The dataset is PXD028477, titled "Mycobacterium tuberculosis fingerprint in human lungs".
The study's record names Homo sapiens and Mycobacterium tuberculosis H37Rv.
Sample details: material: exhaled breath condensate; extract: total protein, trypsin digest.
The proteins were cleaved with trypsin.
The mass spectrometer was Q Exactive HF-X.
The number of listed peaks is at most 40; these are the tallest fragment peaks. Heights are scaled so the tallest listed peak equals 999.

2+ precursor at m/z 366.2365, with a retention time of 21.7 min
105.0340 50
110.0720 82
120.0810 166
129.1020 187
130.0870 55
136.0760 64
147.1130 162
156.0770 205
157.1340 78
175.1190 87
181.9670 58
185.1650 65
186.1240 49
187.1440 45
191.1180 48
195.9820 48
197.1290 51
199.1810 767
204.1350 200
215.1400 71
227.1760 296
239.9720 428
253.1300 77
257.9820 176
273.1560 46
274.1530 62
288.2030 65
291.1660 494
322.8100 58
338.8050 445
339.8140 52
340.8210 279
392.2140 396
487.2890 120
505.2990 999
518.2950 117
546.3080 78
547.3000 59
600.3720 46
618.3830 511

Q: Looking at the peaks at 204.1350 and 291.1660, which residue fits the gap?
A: Delta = 87.0310; match: serine (S) (residue mass 87.0320).

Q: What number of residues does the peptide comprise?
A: The peptide has 7 residues.

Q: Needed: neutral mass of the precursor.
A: By the relation M = (m/z − 1.00728) × 2, M is 730.458 Da.

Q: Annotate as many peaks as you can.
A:
147.1130,y1 +K
204.1350,y2 +G
291.1660,y3 +S
392.2140,y4 +T
505.2990,y5 +L
618.3830,y6 +L
227.1760,b2 +IL
129.1020,y1-H2O
130.0870,y1-NH3
186.1240,y2-H2O
273.1560,y3-H2O
487.2890,y5-H2O
600.3720,y6-H2O
199.1810,a2
187.1440,internal-LT-CO
197.1290,internal-LT-H2O
215.1400,internal-LT

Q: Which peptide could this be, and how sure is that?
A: ILLTSGK, probability 99%

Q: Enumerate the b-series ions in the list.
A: b2.

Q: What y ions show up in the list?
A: y1, y2, y3, y4, y5 and y6.

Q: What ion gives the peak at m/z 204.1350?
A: That's y2 at m/z 204.1350, in other words the last 2 residues (GK), charge 1+.